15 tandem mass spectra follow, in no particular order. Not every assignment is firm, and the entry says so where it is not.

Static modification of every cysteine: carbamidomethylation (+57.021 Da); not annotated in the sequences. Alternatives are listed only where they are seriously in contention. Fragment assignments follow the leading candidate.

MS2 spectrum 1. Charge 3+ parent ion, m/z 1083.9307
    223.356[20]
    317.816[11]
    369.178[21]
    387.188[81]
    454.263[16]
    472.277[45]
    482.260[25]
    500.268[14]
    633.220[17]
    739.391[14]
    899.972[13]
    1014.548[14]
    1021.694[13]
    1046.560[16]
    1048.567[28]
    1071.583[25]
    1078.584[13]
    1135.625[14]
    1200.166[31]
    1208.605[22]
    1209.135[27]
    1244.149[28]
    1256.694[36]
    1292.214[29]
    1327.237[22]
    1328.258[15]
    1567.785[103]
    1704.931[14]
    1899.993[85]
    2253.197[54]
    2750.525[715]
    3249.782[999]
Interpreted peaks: 1046.56 y10 | 3249.78 p
Candidate peptides:
1. LQHILTM(ox)VQLLSKGARHNFIEVTTADLGK (long shot)

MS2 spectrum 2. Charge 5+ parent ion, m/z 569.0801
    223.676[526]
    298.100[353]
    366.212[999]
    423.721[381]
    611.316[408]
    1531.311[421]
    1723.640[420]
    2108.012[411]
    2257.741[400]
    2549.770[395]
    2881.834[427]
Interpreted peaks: 366.21 y6^2 | 423.72 y7^2 | 611.32 y10^2 | 298.10 b3-18
Candidate peptides:
1. ADEAHFKEFHSHAIDFLDETAVRR (toss-up)

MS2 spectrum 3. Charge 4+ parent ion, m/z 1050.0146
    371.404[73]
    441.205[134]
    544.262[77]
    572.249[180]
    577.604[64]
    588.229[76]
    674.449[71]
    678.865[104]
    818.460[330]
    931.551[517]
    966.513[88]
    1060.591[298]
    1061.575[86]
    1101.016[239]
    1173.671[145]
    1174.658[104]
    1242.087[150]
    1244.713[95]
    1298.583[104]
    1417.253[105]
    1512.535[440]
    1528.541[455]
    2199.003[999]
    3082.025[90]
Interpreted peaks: 818.46 y7 | 931.55 y8 | 1060.59 y9 | 1173.67 y10 | 1244.71 y11 | 2199.00 b20 | 1298.58 b24^2
Candidate peptides:
1. VIESTDSRFTYGRGDEGAWAPSVNNDQALEIAEKTIEK (toss-up)

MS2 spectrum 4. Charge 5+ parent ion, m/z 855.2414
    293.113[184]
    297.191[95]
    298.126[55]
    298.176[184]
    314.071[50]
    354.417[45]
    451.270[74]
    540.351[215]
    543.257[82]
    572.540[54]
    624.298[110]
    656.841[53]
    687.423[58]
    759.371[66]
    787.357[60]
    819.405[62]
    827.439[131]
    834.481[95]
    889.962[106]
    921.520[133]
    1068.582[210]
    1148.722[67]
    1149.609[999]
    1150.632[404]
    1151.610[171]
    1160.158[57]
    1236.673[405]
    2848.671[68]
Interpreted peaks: 540.35 y5 | 687.42 y6 | 834.48 y7 | 921.52 y8 | 1149.61 y10 | 656.84 y11^2 | 298.18 b3-18 | 819.41 b16-17^2 | 293.11 int(EY) | 297.19 int(PAK)
Candidate peptides:
1. TTINPAITHGVSEYLGSLEVGKYADIVMYPMSFFPAKPK (toss-up)

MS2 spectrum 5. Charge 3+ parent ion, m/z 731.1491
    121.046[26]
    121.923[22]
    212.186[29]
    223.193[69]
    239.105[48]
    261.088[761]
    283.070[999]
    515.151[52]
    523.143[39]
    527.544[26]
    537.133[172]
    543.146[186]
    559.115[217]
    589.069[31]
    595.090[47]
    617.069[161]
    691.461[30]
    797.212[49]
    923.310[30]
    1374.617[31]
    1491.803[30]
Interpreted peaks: none made
Candidate peptides: no peptide assigned

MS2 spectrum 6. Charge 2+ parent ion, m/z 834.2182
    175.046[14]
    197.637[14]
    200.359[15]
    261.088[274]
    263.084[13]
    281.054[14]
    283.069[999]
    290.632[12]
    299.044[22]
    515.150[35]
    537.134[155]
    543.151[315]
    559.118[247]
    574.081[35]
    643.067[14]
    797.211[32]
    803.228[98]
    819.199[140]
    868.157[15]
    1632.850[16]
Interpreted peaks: none made
Candidate peptides: no reliable match

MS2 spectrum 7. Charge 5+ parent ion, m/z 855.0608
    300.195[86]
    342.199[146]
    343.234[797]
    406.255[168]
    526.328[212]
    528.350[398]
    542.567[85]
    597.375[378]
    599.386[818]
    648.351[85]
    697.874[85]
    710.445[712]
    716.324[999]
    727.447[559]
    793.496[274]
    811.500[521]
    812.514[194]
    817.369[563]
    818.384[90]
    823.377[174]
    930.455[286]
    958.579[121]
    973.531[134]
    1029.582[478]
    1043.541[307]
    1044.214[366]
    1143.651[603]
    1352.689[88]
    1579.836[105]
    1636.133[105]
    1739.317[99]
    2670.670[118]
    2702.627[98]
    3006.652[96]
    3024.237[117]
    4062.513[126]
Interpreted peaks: 343.23 y3 | 528.35 y5 | 599.39 y6 | 300.20 y6^2 | 727.45 y7 | 973.53 y9 | 1043.54 y28^3 | 526.33 b5 | 597.38 b6 | 710.45 b7 | 811.50 b8 | 406.26 b8^2 | 958.58 b9 | 1143.65 b11 | 793.50 b8-18
Candidate peptides:
1. KQGVLALTFANPVDYDKILEDDRLSIVGLNDMQAGKPVK (very likely)

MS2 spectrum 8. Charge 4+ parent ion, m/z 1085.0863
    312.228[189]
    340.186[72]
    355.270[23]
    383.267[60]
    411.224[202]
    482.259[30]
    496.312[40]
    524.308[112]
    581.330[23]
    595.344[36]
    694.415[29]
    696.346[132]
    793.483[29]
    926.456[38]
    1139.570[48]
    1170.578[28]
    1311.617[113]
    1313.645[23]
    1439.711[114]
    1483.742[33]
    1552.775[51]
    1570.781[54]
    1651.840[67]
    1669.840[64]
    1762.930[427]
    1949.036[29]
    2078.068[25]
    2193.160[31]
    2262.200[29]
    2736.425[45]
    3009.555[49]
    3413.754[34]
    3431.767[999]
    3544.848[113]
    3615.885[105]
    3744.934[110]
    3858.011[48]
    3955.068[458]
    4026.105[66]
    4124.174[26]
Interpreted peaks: 696.35 y6 | 926.46 y8 | 1139.57 y10 | 1311.62 y12 | 1439.71 y13 | 1762.93 y16 | 1949.04 y18 | 2078.07 y19 | 2262.20 y21 | 3009.56 y27 | 3431.77 y31 | 3544.85 y32 | 3615.89 y33 | 3744.93 y34 | 3858.01 y35 | 3955.07 y36 | 4026.11 y37 | 312.23 b3 | 383.27 b4 | 793.48 b8 | 3413.75 y31-18 | 355.27 a4 | 340.19 int(PLE) | 411.22 int(APLE) | 524.31 int(PLEAI)
Candidate peptides:
1. VIVAPLEAIPPIDERYLADALESVPLIKGDNVMVPYFGGR (very likely)

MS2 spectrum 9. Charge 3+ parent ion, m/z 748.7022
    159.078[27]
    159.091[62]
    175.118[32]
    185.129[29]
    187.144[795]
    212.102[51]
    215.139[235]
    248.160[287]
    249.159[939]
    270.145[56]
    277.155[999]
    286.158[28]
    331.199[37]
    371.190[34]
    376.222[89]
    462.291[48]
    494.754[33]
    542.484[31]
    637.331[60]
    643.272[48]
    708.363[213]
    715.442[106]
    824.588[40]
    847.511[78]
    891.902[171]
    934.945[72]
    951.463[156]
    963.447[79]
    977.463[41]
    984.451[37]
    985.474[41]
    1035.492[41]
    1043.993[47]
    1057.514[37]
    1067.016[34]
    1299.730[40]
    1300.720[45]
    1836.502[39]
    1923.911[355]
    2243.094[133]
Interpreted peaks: none made
Candidate peptides: not identified

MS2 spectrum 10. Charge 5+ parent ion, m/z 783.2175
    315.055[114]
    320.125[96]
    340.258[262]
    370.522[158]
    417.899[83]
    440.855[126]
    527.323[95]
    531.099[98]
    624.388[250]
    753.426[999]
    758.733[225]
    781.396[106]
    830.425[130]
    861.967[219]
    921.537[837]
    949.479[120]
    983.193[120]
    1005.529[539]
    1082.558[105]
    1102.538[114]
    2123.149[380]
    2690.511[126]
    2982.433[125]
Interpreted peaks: 624.39 y6 | 753.43 y7 | 527.32 b5 | 830.43 b8 | 781.40 b15-18^2
Candidate peptides:
1. KVAVETSDSKVYNGTLAGVDDKLDIVLDNVEGHGILK (toss-up)

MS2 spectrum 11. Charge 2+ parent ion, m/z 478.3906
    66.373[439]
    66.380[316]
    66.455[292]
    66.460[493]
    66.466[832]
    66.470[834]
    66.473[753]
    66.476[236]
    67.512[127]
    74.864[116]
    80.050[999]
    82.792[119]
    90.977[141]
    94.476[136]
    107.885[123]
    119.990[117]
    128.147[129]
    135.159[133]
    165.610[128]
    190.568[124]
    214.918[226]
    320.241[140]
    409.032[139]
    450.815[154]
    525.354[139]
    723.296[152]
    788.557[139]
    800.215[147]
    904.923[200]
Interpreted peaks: none made
Candidate peptides: unknown

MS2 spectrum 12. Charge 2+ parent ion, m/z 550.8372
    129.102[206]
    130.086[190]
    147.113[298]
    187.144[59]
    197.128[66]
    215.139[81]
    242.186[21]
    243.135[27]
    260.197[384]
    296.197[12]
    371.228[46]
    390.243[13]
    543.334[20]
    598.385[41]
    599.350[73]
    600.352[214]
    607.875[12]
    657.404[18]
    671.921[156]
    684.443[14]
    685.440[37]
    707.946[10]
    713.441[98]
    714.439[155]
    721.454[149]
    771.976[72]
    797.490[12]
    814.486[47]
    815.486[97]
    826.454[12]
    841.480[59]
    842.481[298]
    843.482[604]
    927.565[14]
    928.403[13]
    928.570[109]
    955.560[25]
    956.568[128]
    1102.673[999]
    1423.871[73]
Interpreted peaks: 147.11 y1 | 260.20 y2 | 243.14 b4^2 | 841.48 b7 | 129.10 y1-18 | 130.09 y1-17 | 242.19 y2-18 | 598.39 y5-18 | 955.56 y8-17
Candidate peptides:
1. KENLDKLLK (toss-up)

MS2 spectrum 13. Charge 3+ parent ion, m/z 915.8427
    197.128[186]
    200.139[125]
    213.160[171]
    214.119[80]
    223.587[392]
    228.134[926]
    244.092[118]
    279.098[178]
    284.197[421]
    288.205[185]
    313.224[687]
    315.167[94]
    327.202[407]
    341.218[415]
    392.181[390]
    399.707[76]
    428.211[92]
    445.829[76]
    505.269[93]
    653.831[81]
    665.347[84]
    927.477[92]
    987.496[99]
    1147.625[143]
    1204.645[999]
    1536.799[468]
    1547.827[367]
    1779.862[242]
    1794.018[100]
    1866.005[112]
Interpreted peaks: 665.35 y5 | 1204.65 y10 | 1536.80 y13 | 228.13 b3 | 341.22 b4 | 200.14 a3 | 313.22 a4 | 284.20 int(GIL) | 428.21 int(LANE)
Candidate peptides:
1. AVGILANEISLKFNAPVELTIEFEK (toss-up)

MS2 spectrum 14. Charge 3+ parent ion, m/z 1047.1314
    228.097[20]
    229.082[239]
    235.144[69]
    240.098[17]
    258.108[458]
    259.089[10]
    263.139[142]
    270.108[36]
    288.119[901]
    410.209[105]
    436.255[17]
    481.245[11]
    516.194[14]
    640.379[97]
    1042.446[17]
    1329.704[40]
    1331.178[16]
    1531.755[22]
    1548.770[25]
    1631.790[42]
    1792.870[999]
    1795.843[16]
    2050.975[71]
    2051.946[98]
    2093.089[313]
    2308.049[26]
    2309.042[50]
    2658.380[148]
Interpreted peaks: none made
Candidate peptides: unknown

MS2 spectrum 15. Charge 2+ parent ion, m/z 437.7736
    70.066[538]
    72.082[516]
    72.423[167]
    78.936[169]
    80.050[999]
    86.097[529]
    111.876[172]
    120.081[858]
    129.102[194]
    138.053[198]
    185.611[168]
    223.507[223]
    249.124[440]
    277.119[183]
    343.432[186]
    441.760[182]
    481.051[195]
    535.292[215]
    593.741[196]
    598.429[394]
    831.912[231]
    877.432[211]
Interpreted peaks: none made
Candidate peptides: none found

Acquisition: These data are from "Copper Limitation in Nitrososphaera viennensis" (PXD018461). Sample: Nitrososphaera viennensis EN76. The study examines how the soil ammonia-oxidizing archaeon Nitrososphaera viennensis responds to copper limitation induced by the chelator TETA. Transcriptomics compared copper-limited and copper-replete cultures. Proteomics covered only two copper-limited cultures harvested on day 13, with no control proteomes. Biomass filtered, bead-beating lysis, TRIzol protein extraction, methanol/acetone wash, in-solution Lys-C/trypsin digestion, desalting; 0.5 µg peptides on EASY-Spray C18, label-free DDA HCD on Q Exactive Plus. The digest was prepared with trypsin. Tandem mass spectra were obtained on Q Exactive Plus. Note that fragments of known charge are reported as if singly charged.